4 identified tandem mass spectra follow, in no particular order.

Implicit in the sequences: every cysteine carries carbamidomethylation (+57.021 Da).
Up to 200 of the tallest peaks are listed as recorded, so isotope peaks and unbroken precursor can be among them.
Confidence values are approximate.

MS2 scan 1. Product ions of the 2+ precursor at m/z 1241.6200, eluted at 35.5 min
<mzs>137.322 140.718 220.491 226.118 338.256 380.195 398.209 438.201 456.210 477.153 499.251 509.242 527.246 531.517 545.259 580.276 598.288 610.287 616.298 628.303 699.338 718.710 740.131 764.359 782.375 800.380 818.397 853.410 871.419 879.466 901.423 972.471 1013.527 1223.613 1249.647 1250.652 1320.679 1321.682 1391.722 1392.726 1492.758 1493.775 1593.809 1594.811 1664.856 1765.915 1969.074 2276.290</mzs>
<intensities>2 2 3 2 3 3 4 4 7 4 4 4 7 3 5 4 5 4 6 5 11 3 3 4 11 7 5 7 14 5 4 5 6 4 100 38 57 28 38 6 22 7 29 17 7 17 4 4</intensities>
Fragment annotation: 879.466 y9; 1249.647 y13; 1320.679 y14; 1391.722 y15; 1492.758 y16; 1593.809 y17; 1664.856 y18; 1765.915 y19; 545.259 b6; 616.298 b7; 818.397 b9; 456.210 b5-H2O; 527.246 b6-H2O; 598.288 b7-H2O; 699.338 b8-H2O; 800.380 b9-H2O; 871.419 b10-H2O; 972.471 b11-H2O; 1250.652 y13 iso1; 1321.682 y14 iso1; 1392.726 y15 iso1; 1594.811 y17 iso1
Possible identities:
#1 AETTAAATTATTAAPTTATTAASTTAR, probability 90%
Theoretical neutral mass: 2481.2195 Da
Order taken from the database: A1-A6, P15-A18, T19-R27

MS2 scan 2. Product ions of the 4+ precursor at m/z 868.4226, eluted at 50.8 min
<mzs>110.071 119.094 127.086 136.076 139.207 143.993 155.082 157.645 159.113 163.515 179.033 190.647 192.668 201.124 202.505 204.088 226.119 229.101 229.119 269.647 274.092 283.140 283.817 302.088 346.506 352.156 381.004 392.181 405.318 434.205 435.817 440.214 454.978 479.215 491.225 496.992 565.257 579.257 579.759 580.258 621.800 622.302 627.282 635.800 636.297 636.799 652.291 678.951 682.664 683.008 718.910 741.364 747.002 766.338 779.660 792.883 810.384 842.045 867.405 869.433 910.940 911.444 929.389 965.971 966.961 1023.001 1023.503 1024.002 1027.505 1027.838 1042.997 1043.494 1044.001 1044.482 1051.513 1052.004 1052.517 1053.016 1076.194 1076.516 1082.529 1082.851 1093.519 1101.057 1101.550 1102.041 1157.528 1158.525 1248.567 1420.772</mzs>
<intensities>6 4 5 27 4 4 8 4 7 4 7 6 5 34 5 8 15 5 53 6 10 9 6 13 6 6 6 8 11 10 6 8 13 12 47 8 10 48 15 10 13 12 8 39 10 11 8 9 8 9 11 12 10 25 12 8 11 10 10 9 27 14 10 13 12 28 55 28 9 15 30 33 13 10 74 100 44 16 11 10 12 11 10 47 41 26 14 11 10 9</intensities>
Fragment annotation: 434.205 y4; 491.225 y5; 741.364 y7; 810.384 y16²⁺; 1023.001 y20²⁺; 1051.513 y21²⁺; 229.119 b2; 392.181 b3; 579.257 b10²⁺; 635.800 b11²⁺; 1042.997 y21-NH3²⁺; 627.282 b11-NH3²⁺; 201.124 a2; 127.086 internal GP-CO; 155.082 internal GP; 226.119 internal PQ; 283.140 internal GPQ; 652.291 internal PAHQAM[Oxidation]; 110.071 imm. H; 136.076 imm. Y; 579.759 b10²⁺ iso1; 580.258 b10²⁺ iso2; 636.297 b11²⁺ iso1; 636.799 b11²⁺ iso2; 1023.503 y20²⁺ iso1; 1024.002 y20²⁺ iso2; 1043.494 y21-NH3²⁺ iso1; 1044.001 y21-NH3²⁺ iso2
Possible identities:
#1 VEYPAHQAM[Oxidation]NLVGPQSIEGGAHEGLQHLGPFGN, probability 90%
Theoretical neutral mass: 3469.6473 Da
Order taken from the database: V1-E2, P4-N10, P14-I17, E18-Q26, H27-L28, P30-N33

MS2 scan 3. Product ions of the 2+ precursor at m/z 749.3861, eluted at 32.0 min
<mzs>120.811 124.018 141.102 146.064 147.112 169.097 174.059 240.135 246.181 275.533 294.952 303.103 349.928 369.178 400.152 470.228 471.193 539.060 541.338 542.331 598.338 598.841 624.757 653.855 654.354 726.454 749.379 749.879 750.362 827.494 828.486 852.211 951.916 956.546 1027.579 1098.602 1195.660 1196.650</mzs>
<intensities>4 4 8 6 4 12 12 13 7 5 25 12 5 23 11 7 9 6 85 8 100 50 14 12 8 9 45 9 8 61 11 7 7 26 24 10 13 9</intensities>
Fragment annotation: 147.112 y1; 246.181 y2; 541.338 y5; 726.454 y7; 827.494 y8; 956.546 y9; 1027.579 y10; 1098.602 y11; 1195.660 y12; 598.338 y12²⁺; 174.059 b1; 303.103 b2; 400.152 b3; 471.193 b4; 653.855 y13-H2O²⁺; 146.064 a1; 141.102 internal PA-CO; 169.097 internal PA; 240.135 internal PAA; 369.178 internal EPAA; 470.228 internal PAAET; 598.841 y12²⁺ iso1; 654.354 y13-H2O²⁺ iso1
Possible identities:
#1 [Acetyl]-MEPAAETGKPPTVK, probability 99%
Theoretical neutral mass: 1496.7545 Da
Order taken from the database: G8-K9, P10-T12

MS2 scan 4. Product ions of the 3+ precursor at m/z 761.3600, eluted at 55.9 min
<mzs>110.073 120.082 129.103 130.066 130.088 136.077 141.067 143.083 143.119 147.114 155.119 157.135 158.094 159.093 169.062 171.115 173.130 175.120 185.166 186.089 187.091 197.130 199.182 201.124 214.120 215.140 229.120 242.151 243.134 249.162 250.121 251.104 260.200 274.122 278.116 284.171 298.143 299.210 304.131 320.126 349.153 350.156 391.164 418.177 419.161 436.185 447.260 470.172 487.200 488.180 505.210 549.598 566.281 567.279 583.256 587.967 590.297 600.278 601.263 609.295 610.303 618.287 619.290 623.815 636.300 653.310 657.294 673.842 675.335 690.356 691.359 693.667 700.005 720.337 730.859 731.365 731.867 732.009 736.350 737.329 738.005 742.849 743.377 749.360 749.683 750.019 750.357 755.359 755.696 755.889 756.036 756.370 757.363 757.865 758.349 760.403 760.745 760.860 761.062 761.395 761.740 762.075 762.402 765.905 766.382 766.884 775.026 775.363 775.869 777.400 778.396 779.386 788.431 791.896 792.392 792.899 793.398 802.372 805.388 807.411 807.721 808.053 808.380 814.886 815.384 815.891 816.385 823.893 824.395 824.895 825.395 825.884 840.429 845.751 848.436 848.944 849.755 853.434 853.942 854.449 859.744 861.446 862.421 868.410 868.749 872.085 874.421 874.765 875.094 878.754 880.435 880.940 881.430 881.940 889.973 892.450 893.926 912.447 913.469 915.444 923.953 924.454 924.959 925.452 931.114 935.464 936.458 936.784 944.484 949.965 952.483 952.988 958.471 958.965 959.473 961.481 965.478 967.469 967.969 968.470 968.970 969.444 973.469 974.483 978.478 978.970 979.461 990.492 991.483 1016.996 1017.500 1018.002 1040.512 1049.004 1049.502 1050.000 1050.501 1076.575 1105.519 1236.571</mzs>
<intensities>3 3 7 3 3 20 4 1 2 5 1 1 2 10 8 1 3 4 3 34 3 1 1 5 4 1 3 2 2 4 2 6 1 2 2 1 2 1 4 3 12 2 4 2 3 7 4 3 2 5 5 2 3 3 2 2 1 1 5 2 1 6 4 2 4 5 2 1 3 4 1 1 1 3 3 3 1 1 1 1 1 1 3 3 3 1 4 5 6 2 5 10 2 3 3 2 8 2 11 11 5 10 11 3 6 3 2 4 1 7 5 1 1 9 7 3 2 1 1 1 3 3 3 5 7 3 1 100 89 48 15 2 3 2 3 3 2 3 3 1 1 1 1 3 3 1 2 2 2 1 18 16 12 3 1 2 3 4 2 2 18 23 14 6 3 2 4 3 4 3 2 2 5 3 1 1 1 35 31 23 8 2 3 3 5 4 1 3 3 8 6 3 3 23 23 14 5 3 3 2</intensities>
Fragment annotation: 175.120 y1; 566.281 y4; 653.310 y5; 853.434 y7; 990.492 y8; 1105.519 y9; 1236.571 y10; 675.335 y11²⁺; 775.363 y13²⁺; 823.893 y14²⁺; 880.435 y15²⁺; 923.953 y16²⁺; 967.469 y17²⁺; 1049.004 y18²⁺; 186.089 b2; 349.153 b3; 436.185 b4; 636.300 b6; 815.384 b15²⁺; 749.360 y6-NH3; 973.469 y8-NH3; 791.896 y14-CH4SO²⁺; 814.886 y14-H2O²⁺; 848.436 y15-CH4SO²⁺; 935.464 y17-CH4SO²⁺; 958.471 y17-H2O²⁺; 1016.996 y18-CH4SO²⁺; 169.062 b2-NH3; 418.177 b4-H2O; 419.161 b4-NH3; 505.210 b5-H2O; 618.287 b6-H2O; 158.094 a2; 755.359 parent-H2O³⁺; 173.130 internal SI-CO; 201.124 internal SI; 215.140 internal EI-CO; 243.134 internal EI; 250.121 internal NY-CO; 251.104 internal YS; 278.116 internal NY; 298.143 internal PAE; 657.294 internal PAEIMD; 110.073 imm. H; 120.082 imm. F; 136.077 imm. Y; 187.091 b2 iso1; 350.156 b3 iso1; 619.290 b6-H2O iso1; 755.696 parent-H2O³⁺ iso1; 756.036 parent-H2O³⁺ iso2; 756.370 parent-H2O³⁺ iso3; 775.869 y13²⁺ iso1; 792.392 y14-CH4SO²⁺ iso1; 792.899 y14-CH4SO²⁺ iso2; 793.398 y14-CH4SO²⁺ iso3; 815.891 b15²⁺ iso1; 824.395 y14²⁺ iso1; 824.895 y14²⁺ iso2; 825.395 y14²⁺ iso3; 848.944 y15-CH4SO²⁺ iso1; 880.940 y15²⁺ iso1; 924.454 y16²⁺ iso1; 924.959 y16²⁺ iso2; 925.452 y16²⁺ iso3; 958.965 y17-H2O²⁺ iso1; 959.473 y17-H2O²⁺ iso2; 967.969 y17²⁺ iso1; 968.470 y17²⁺ iso2; 968.970 y17²⁺ iso3; 1017.500 y18-CH4SO²⁺ iso1; 1018.002 y18-CH4SO²⁺ iso2; 1049.502 y18²⁺ iso1; 1050.000 y18²⁺ iso2; 1050.501 y18²⁺ iso3
Possible identities:
#1 ANYSSIPAEIMDHSISPFM[Oxidation]R, probability 99%
Theoretical neutral mass: 2281.0507 Da
Order taken from the database: A1-N2, A8-E9, S14-I15, P17-M19

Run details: The sample was sourced from Homo sapiens. Ions fragmented via HCD.